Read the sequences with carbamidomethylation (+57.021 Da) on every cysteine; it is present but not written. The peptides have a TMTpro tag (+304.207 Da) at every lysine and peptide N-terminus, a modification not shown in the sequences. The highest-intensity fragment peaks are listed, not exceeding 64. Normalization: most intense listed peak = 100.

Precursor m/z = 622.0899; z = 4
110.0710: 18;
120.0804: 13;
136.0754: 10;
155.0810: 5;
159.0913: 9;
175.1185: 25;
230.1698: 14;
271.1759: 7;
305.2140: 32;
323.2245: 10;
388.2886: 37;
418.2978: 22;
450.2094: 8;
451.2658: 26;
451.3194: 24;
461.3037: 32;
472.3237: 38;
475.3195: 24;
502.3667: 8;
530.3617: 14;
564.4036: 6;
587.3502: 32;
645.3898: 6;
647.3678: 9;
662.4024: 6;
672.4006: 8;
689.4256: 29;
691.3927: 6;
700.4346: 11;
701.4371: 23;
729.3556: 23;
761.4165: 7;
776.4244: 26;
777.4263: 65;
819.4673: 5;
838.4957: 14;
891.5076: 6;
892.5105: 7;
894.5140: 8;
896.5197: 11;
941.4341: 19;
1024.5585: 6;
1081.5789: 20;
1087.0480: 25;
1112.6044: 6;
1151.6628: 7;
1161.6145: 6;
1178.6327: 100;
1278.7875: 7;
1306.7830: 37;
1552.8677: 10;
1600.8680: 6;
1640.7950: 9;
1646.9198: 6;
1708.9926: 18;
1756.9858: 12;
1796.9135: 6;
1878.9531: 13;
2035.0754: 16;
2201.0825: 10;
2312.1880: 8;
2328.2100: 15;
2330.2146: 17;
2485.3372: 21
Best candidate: RLDFFEKPDYDYLR
How sure: 0.90
Modifications: only the fixed ones
Theoretical neutral mass: 2484.3298 Da
Assigned peaks: 175.1185 y1 | 451.2658 y3 | 729.3556 y5 | 941.4341 y7 | 1796.9135 y11 | 689.4256 b3 | 1112.6044 b6 | 1756.9858 b9 | 2035.0754 b11 | 271.1759 y2-NH3 | 672.4006 b3-NH3 | 819.4673 b4-NH3 | 2485.3372 p | 120.0804 Imm-F | 136.0754 Imm-Y | 305.2140 intact tag
Probably co-isolated: LGWDPKPGEGHLDALLR, charge 4, m/z 621.36; its peaks: 472.3237 y4 | 475.3195 b2 | 587.3502 y5 | 700.4346 y6 | 776.4244 b4 | 894.5140 y8

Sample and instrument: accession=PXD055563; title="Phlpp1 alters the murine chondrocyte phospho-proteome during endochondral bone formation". The sample originates from Mus musculus. Sample conditions: material: chondrocytes; extract: total protein (unenriched); fraction: 12. The protease here was trypsin. Recorded on Orbitrap Fusion Lumos.